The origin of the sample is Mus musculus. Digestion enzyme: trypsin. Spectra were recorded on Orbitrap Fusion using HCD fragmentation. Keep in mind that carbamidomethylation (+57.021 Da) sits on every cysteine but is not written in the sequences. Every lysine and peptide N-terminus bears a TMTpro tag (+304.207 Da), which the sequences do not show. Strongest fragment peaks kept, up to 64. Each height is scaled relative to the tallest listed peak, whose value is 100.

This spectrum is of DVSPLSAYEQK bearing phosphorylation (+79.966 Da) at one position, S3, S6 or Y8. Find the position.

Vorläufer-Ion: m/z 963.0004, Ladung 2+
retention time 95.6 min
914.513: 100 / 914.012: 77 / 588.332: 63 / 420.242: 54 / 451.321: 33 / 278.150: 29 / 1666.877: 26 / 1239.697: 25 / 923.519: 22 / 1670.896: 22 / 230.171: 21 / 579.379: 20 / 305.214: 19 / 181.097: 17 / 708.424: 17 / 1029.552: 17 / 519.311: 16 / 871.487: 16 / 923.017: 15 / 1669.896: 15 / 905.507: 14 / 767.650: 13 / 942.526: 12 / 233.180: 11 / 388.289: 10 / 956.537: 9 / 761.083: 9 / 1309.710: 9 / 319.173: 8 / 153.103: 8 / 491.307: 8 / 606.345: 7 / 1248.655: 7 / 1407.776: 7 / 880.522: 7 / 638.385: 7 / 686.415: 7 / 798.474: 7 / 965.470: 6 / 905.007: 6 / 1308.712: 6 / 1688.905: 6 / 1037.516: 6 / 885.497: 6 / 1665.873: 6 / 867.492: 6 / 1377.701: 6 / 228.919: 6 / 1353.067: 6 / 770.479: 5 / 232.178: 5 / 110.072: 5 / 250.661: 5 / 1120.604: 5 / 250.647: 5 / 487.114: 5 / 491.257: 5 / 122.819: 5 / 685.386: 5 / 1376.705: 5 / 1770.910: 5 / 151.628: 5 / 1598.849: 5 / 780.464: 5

With the modification on S3 there is a fit to y6+ at 1029.552 and y8+ at 1239.697; with it on S6 there is not. With the modification on S3 there is a fit to y4+ at 871.487, y6+ at 1029.552 and y8+ at 1239.697; with it on Y8 there is not. It is on S3, making the peptide DVS[+79.9663]PLSAYEQK.

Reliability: 0.99
Peak assignments:
  305.21 cleaved tag
  420.24 b1+
  451.32 y1+
  519.31 b2+
  579.38 y2+
  588.33 b3-H3PO4+
  685.39 b4-H3PO4+
  708.42 y3+
  798.47 b5-H3PO4+
  871.49 y4+
  885.50 b6-H3PO4+
  914.01 prec-H3PO4++
  914.51 prec-H3PO4++ isotope
  942.53 y5+
  956.54 b7-H3PO4+
  965.47 b6-H2O+
  1029.55 y6+
  1239.70 y8+
  1248.66 b9-H3PO4+
  1308.71 y9-H3PO4+
  1309.71 y9-H3PO4+ isotope
  1376.71 b10-H3PO4+
  1377.70 b10-H3PO4+ isotope
  1407.78 y10-H3PO4+